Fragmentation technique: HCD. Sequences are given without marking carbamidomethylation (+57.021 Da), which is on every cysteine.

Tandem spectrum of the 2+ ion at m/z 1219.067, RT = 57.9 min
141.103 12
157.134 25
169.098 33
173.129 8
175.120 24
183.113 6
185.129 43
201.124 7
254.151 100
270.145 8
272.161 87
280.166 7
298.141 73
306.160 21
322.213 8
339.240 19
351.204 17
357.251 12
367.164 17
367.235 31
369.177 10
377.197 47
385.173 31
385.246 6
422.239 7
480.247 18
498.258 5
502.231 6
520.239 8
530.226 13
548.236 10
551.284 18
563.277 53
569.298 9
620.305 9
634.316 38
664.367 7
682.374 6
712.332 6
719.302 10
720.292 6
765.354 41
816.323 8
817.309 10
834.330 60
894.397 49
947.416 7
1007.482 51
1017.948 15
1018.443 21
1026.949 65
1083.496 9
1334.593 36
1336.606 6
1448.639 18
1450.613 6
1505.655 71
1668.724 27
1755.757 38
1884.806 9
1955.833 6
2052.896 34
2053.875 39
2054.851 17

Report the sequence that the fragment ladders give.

A neutral mass of 2436.119 Da follows from the precursor at m/z 1219.067 with charge 2+.

y series, read from the C-terminus, starting from water plus a proton (19.018):
y1 175.120: +156.102 = R
y2 306.160: +131.040 = M
y3 377.197: +71.037 = A
y4 563.277: +186.080 = W
y5 634.316: +71.039 = A
y6 765.354: +131.038 = M
y7 894.397: +129.043 = E
y8 1007.482: +113.085 = L/I
y? 1334.593: +327.111 = a gap (residues unknown)
y? 1448.639: +114.046 = N
y? 1505.655: +57.016 = G
y? 1668.724: +163.069 = Y
y? 1755.757: +87.033 = S
y? 1884.806: +129.049 = E
y? 1955.833: +71.027 = A
y? 2052.896: +97.063 = P
Step from the final y ion to the whole peptide (MH+): 384.23 = a gap (residues unknown)

b ladder as read from the N-terminus, with a proton (1.007) as the base:
b2 185.129: +184.122 = perhaps A + L/I (order unknown)
b3 272.161: +87.032 = S
b4 385.246: +113.085 = L/I
b? 682.374: +297.128 = a gap (residues unknown)

The steps fix <184.122>SLPAESYGN<327.111>LEMAWAMR, where a mass stands for residues that they leave open. L stands for leucine or isoleucine, which have the same mass.

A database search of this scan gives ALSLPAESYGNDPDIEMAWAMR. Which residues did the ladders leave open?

The gap of 184.122 is AL, calculated 184.121.
The gap of 327.111 is DPD, calculated 327.107.
Total: 2436.109 Da calculated, 2436.119 Da from the precursor.

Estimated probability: 99%
What each peak is:
mz,ion
141.103,int PA-CO
157.134,a2
169.098,int PA
173.129,int LS-CO
175.120,y1
183.113,int LS-H2O
185.129,b2
201.124,int LS
254.151,b3-H2O
272.161,b3
298.141,int PAE
306.160,y2
357.251,a4
367.235,b4-H2O
377.197,y3
385.173,int PAES
385.246,b4
548.236,int PAESY
563.277,y4
634.316,y5
664.367,b7-H2O
682.374,b7
765.354,y6
894.397,y7
1007.482,y8
1017.948,y18-H2O 2+
1018.443,y18-NH3 2+
1026.949,y18 2+
1083.496,y19 2+
1334.593,y11
1448.639,y12
1505.655,y13
1668.724,y14
1755.757,y15
1884.806,y16
1955.833,y17
2052.896,y18